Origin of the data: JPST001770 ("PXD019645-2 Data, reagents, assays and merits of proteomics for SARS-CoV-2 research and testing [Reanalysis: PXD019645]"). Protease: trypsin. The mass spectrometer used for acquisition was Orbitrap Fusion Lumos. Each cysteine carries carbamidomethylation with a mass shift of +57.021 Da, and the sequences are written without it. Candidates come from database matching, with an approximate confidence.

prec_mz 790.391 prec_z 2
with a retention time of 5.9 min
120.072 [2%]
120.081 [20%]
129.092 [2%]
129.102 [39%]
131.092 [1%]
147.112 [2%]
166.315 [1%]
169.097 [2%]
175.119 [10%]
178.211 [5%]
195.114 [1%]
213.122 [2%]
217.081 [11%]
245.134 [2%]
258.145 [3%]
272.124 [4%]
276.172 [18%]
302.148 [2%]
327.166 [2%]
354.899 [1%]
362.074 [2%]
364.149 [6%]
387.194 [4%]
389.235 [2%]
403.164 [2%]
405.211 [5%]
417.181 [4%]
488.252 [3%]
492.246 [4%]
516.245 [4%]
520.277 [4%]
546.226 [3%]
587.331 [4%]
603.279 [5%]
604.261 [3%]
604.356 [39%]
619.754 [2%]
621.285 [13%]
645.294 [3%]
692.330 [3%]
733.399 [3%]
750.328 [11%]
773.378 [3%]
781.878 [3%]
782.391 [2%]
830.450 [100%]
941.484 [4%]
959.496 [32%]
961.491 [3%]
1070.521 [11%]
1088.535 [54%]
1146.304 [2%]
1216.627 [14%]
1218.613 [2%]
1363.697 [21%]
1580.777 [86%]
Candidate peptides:
1. TDFKEEPEPGFKR - 99%
PTMs: none
Elemental formula: C71H106N18O23
Precursor neutral mass: 1578.767 Da
Residues the ladder does not order: T1-D2, P9-K12
Assignments: y1 = 175.12 | y5 = 604.36 | y6 = 733.40 | y7 = 830.45 | y8 = 959.50 | y9 = 1088.54 | y10 = 1216.63 | y11 = 1363.70 | b2 = 217.08 | b3 = 364.15 | b4 = 492.25 | b5 = 621.29 | b6 = 750.33 | y5-NH3 = 587.33 | y8-H2O = 941.48 | y9-H2O = 1070.52 | b5-H2O = 603.28 | b5-NH3 = 604.26 | p-NH3 2+ = 781.88 | KE internal = 258.15 | FK internal = 276.17 | PGF internal = 302.15 | FKE internal = 405.21 | imm F = 120.08